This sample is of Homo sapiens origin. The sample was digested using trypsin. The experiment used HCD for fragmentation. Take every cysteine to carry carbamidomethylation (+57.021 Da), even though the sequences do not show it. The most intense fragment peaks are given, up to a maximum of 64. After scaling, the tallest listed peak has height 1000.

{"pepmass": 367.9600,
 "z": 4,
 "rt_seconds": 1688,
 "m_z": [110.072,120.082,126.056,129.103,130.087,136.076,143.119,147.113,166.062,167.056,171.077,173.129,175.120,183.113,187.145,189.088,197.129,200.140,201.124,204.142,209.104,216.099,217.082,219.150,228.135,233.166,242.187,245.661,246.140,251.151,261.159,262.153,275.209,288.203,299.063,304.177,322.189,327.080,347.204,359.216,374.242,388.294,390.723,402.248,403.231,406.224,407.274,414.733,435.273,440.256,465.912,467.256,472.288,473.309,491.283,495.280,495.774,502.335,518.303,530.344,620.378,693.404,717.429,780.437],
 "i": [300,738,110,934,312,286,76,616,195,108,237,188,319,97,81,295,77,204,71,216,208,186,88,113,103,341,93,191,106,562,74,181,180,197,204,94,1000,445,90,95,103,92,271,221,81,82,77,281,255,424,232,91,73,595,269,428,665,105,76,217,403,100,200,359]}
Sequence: IHALTSENTNLKK
Probability: 0.99
Mods: none
Theoretical neutral mass: 1467.8045 Da
Share of listed intensity explained: 33%
Backbone bonds with an ion: 9 of 12
Protein: Uveal autoantigen with coiled-coil domains and ankyrin repeats (UACA, Q9BZF9)
Position in protein: 841-853
Organism: Homo sapiens
Precursor neutral mass: 1467.811 Da
Peak annotations: [(110.072, "immonium H"), (129.103, "y1-H2O"), (130.087, "y1-NH3"), (147.113, "y1"), (251.151, "b2"), (275.209, "y2"), (304.177, "b3-H2O"), (322.189, "b3"), (359.216, "y6++"), (388.294, "y3"), (414.733, "y7-H2O++"), (435.273, "b4"), (467.256, "y8++"), (502.335, "y4"), (717.429, "y6")]